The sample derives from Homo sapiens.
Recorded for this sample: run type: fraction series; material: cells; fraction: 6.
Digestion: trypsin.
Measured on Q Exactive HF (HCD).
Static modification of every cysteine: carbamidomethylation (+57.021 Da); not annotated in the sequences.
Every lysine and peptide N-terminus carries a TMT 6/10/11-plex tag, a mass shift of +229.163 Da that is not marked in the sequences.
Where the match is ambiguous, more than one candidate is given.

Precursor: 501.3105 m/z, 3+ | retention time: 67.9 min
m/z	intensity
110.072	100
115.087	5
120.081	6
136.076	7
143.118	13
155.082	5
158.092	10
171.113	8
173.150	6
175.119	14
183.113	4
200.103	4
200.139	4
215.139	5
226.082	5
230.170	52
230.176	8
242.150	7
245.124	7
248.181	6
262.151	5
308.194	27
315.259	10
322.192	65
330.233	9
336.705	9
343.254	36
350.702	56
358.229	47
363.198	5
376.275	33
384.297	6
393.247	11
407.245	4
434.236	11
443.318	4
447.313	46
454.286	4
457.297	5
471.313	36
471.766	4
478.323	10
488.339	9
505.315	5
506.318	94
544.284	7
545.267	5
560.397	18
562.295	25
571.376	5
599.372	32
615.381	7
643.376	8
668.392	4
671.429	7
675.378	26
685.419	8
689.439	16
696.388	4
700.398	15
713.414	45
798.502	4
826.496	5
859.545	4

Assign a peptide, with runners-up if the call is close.
LYHGLELAK
Reliability: firm, 99%

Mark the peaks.
imm H 110.072, b2 506.318, b3++ 322.192, b4++ 350.702, tag ion 230.170, y2 447.313, b1 343.254, y1 376.275, y3 560.397, y4 689.439, b4 700.398, int. GL-CO 143.118, a2 478.323, a1 315.259, int. GL 171.113, b3 643.376, imm Y 136.076, a3 615.381, y4-H2O 671.429, y6 859.545, b6++ 471.766, b5++ 407.245